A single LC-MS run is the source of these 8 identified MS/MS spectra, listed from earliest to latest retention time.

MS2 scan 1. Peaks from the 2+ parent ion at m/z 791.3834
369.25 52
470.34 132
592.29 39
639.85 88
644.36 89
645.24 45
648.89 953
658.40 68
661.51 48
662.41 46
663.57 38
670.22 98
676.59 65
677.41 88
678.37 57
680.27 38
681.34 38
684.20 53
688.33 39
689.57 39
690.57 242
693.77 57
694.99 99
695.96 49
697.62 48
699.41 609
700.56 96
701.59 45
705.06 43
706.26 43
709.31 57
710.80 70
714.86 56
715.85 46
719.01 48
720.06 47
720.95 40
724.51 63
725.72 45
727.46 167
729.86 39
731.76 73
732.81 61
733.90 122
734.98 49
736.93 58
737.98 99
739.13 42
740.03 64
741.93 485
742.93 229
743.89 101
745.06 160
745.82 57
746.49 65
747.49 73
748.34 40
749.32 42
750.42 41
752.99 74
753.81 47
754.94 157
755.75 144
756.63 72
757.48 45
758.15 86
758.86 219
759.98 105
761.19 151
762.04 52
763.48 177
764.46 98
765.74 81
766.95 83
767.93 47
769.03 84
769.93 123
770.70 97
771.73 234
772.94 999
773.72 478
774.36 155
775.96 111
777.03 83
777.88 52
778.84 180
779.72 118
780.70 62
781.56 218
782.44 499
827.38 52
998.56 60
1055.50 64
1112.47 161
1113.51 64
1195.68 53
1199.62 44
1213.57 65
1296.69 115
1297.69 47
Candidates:
1) LATPSGGGGGGAGGDTPPR, near certain
Explained intensity: 25% | Protein: Dynein regulatory complex subunit 7 (CHLRE_14g612700v5, A0A2K3CXC4) | Measured neutral mass: 1580.752 Da
Peak labels:
- 369.25: y3
- 470.34: y4 or b5
- 648.89: y16++
- 699.41: y7
- 700.56: y7 isotope
- 782.44: prec-H2O++
- 827.38: y9
- 998.56: y12
- 1055.50: y13
- 1112.47: y14 or b15
- 1195.68: b16-H2O
- 1199.62: y15
- 1213.57: b16
- 1296.69: y16
- 1297.69: y16 isotope

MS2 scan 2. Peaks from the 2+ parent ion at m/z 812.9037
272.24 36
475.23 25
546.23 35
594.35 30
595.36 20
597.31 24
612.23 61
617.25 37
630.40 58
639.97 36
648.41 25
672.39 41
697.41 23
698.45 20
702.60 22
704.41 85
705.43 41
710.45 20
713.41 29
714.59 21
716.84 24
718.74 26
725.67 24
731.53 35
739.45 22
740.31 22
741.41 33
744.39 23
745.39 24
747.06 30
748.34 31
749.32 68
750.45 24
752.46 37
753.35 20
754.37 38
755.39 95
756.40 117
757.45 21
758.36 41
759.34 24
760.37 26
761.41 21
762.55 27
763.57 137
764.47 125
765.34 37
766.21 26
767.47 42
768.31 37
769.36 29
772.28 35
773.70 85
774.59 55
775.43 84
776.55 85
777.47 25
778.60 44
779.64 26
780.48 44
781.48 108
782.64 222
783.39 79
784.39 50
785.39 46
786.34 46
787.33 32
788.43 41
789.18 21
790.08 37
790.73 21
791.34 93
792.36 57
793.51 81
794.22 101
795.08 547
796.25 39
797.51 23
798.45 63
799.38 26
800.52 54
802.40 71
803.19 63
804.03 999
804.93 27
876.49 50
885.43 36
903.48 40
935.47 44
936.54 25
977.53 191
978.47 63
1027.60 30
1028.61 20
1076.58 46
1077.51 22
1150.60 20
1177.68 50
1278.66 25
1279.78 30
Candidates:
1) SSATTTVTTASAAEAQK, near certain
Explained intensity: 34% | Protein: Ion transport domain-containing protein (CHLRE_10g444850v5, A0A2K3DAR0) | Measured neutral mass: 1623.793 Da
Peak labels:
- 475.23: y4
- 546.23: y5
- 617.25: y6
- 630.40: b7-H2O
- 648.41: b7
- 704.41: y7
- 705.43: y7 isotope
- 749.32: b8
- 750.45: b8 isotope
- 758.36: y8-NH3
- 759.34: y8-NH3 isotope
- 775.43: y8
- 804.03: prec-H2O++
- 876.49: y9
- 903.48: b10-H2O
- 977.53: y10
- 978.47: y10 isotope
- 1076.58: y11
- 1077.51: y11 isotope
- 1150.60: b13
- 1177.68: y12
- 1278.66: y13
- 1279.78: b14

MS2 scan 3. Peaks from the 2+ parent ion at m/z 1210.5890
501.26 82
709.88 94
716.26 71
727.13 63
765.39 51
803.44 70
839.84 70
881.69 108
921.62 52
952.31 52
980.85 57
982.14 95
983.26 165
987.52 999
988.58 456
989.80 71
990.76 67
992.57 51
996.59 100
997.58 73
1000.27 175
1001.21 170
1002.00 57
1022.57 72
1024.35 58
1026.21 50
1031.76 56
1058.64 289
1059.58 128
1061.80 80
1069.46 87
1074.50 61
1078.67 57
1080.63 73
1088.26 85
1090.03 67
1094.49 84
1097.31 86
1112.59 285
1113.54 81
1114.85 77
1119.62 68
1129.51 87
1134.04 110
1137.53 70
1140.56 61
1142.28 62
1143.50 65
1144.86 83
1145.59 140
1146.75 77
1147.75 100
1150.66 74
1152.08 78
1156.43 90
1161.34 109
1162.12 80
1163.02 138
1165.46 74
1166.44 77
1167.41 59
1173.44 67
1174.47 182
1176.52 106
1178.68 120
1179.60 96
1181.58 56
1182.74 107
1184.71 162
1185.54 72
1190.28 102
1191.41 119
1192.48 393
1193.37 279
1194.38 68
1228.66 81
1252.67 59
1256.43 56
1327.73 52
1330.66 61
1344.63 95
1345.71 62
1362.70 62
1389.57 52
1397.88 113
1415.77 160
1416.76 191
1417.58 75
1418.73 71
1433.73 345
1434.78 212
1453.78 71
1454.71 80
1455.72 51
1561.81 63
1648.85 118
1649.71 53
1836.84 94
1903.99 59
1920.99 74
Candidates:
1) ILASAGASTSGSSNSAAPSSSQPASAR, near certain
Explained intensity: 38% | Protein: Uncharacterized protein (CHLRE_03g173000v5, A0A2K3DX66) | Measured neutral mass: 2419.163 Da
Peak labels:
- 501.26: y5
- 716.26: y7
- 803.44: y8
- 983.26: y22++
- 987.52: y10
- 988.58: y10 isotope
- 1058.64: y11
- 1059.58: y11 isotope
- 1112.59: y12-NH3
- 1113.54: y12-NH3 isotope
- 1129.51: y12
- 1330.66: y14
- 1344.63: b16-H2O
- 1362.70: b16
- 1415.77: b17-H2O
- 1416.76: b17-NH3
- 1433.73: b17
- 1434.78: b17 isotope
- 1561.81: y17
- 1648.85: y18
- 1649.71: y18 isotope
- 1836.84: y20

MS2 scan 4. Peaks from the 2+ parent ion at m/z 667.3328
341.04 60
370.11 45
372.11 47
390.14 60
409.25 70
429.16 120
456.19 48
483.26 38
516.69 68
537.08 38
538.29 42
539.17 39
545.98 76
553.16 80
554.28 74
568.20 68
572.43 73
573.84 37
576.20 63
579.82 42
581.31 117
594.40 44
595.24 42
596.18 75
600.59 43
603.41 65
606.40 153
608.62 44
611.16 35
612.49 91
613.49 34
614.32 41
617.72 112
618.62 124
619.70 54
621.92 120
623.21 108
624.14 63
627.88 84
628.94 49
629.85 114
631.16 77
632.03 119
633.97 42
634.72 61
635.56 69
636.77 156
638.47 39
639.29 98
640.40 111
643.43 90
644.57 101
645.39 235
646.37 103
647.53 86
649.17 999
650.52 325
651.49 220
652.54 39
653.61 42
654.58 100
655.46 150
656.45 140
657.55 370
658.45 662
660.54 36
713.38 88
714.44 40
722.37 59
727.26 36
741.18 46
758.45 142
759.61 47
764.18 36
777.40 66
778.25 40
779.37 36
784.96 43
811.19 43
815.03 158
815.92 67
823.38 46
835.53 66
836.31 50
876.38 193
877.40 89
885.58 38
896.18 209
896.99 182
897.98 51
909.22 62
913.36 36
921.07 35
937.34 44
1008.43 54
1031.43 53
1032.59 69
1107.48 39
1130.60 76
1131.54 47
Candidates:
1) ATEGVYHC(cam)IVGK, near certain
Explained intensity: 19% | Protein: Dynein 11 kDa light chain, flagellar outer arm (Q39579) | Measured neutral mass: 1332.651 Da
Peak labels:
- 576.20: y5
- 581.31: y10++
- 632.03: y11++
- 658.45: prec-H2O++
- 713.38: y6
- 714.44: y6 isotope
- 758.45: b7
- 759.61: b7 isotope
- 876.38: y7
- 877.40: y7 isotope
- 1031.43: b9
- 1032.59: y9
- 1130.60: b10
- 1131.54: b10 isotope

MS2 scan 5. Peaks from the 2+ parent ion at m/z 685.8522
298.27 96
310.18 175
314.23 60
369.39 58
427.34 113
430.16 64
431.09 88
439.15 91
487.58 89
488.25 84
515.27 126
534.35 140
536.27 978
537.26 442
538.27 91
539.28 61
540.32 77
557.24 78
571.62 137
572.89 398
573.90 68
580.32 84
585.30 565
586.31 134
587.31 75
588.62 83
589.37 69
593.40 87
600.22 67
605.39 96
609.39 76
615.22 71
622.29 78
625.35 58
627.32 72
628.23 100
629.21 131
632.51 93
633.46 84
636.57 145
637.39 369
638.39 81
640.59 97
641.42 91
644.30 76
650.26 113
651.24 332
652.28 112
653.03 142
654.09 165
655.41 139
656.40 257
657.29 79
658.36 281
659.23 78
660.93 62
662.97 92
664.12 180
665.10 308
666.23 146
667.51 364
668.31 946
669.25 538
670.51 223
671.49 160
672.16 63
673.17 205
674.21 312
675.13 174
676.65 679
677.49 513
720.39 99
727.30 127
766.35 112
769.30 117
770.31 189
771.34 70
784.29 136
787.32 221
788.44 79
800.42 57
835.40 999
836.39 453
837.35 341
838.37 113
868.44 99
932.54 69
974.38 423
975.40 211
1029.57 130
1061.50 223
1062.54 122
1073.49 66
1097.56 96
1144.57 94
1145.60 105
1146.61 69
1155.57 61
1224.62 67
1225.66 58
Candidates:
1) LIAVHADDPEYK, near certain
Explained intensity: 39% | Protein: Soluble inorganic pyrophosphatase 2 (ppa2, Q949J1) | Measured neutral mass: 1369.690 Da
Peak labels:
- 298.27: b3
- 310.18: y2
- 369.39: a4
- 439.15: y3
- 534.35: b5
- 536.27: y4
- 537.26: y4 isotope
- 572.89: y10++
- 605.39: b6
- 651.24: y5
- 652.28: y5 isotope
- 676.65: prec-H2O++
- 720.39: b7
- 766.35: y6
- 835.40: b8
- 836.39: b8 isotope
- 837.35: y7
- 838.37: y7 isotope
- 932.54: b9
- 974.38: y8
- 975.40: y8 isotope
- 1061.50: b10
- 1062.54: b10 isotope
- 1073.49: y9
- 1144.57: y10
- 1224.62: b11
- 1225.66: b11 isotope

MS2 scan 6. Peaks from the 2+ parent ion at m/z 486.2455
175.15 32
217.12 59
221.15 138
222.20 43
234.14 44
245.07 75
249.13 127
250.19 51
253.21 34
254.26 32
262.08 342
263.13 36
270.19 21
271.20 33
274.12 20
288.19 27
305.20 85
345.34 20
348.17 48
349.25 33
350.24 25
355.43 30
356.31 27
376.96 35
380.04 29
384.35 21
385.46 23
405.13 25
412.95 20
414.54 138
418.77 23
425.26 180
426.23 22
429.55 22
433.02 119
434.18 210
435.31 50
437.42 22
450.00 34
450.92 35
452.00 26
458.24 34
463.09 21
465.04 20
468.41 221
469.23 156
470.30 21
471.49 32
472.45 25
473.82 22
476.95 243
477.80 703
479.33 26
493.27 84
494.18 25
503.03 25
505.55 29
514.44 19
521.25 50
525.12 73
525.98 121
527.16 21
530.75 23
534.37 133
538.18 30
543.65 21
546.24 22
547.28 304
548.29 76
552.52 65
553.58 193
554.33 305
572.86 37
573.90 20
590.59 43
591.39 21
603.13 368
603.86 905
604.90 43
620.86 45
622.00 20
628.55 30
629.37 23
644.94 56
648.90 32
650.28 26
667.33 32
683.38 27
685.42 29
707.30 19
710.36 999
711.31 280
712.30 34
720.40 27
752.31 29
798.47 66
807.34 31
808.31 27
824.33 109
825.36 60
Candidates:
1) FNYLEASK, near certain
Explained intensity: 33% | Protein: FAD/NAD(P)-binding domain-containing protein (CHLRE_02g098850v5, A8I208) | Measured neutral mass: 970.476 Da
Peak labels:
- 217.12: y2-NH3
- 245.07: b2-NH3
- 262.08: b2
- 305.20: y3
- 425.26: b3
- 426.23: b3 isotope
- 434.18: y4
- 435.31: y4 isotope
- 521.25: b4-NH3
- 538.18: b4
- 547.28: y5
- 548.29: y5 isotope
- 650.28: b5-NH3
- 667.33: b5
- 710.36: y6
- 711.31: y6 isotope
- 824.33: y7

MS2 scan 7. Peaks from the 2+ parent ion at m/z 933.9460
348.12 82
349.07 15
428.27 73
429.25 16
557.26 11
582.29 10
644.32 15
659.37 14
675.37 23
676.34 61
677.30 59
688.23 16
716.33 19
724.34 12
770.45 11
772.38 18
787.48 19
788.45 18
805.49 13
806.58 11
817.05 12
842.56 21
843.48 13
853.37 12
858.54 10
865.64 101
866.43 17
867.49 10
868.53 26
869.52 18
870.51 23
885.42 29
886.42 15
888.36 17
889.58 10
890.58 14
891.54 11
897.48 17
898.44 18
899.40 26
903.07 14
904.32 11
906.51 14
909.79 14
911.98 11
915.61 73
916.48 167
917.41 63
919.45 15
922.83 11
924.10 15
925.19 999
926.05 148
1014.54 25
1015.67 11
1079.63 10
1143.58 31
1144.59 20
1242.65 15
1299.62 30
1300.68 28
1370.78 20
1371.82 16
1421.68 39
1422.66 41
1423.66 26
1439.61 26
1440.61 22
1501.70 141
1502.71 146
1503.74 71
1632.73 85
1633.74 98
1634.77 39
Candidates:
1) HPMMAGVEELQSEPGVR, near certain
Explained intensity: 62% | Protein: tRNA-splicing endonuclease subunit Sen54 N-terminal domain-containing protein (CHLRE_03g204750v5, A0A2K3DZ39) | Measured neutral mass: 1865.877 Da
Peak labels:
- 348.12: b3-H2O
- 428.27: y4
- 429.25: y4 isotope
- 865.64: y16++
- 868.53: y8-NH3
- 869.52: y8-NH3 isotope
- 885.42: y8
- 886.42: y8 isotope
- 925.19: prec-H2O++
- 1014.54: y9
- 1015.67: y9 isotope
- 1143.58: y10
- 1144.59: y10 isotope
- 1299.62: y12
- 1300.68: y12 isotope
- 1421.68: b13-H2O
- 1422.66: b13-NH3
- 1423.66: b13-NH3 isotope
- 1439.61: b13
- 1440.61: b13 isotope
- 1501.70: y14
- 1502.71: y14 isotope
- 1632.73: y15
- 1633.74: y15 isotope

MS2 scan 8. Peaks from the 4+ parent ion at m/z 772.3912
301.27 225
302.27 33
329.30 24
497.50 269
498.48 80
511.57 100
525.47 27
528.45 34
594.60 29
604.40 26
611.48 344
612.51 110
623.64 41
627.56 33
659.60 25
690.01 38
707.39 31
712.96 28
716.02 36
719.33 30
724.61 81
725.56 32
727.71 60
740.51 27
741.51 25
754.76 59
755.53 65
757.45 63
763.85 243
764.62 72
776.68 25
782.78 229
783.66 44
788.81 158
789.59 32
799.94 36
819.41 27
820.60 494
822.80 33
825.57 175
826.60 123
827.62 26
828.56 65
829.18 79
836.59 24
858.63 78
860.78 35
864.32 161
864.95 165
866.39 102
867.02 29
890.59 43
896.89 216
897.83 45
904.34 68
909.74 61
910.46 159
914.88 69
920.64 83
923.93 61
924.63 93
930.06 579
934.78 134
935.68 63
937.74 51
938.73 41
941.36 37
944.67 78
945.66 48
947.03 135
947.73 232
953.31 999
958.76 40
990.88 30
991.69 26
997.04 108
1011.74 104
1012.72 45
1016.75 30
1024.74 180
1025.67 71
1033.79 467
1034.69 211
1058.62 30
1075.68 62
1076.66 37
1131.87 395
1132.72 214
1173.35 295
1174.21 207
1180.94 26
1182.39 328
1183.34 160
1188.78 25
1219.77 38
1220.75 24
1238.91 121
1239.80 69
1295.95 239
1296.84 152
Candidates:
1) VMEMLSNAHTDTFGHPVPTPVTLNPVPGK, near certain
Explained intensity: 48% | Measured neutral mass: 3085.536 Da
Peak labels:
- 301.27: y3
- 497.50: y5
- 498.48: y5 isotope
- 511.57: y10++
- 604.40: b5
- 611.48: y6
- 612.51: y6 isotope
- 724.61: y7
- 725.56: y7 isotope
- 788.81: b22+++
- 825.57: y8
- 836.59: b15++
- 864.32: b24+++
- 866.39: y25+++
- 896.89: b25+++
- 920.64: y18-H2O++
- 924.63: y9
- 934.78: b17++
- 953.31: y27+++
- 1024.74: b19-H2O++
- 1033.79: b19++
- 1131.87: b21++
- 1173.35: b22-H2O++
- 1182.39: b22++
- 1219.77: y12
- 1220.75: y12 isotope
- 1238.91: b23++
- 1295.95: b24++

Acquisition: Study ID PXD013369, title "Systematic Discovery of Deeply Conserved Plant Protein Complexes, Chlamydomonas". Origin (species): Chlamydomonas reinhardtii. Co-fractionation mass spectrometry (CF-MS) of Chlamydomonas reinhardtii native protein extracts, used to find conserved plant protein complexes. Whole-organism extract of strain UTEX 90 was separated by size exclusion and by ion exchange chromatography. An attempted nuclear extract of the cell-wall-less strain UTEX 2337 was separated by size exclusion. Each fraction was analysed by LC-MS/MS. Conditions of this sample: run type: fraction series; material: whole cells; fraction: 50. The protease here was trypsin. Fragmented by CID. Low-resolution MS/MS; allow 0.5 m/z on fragment masses.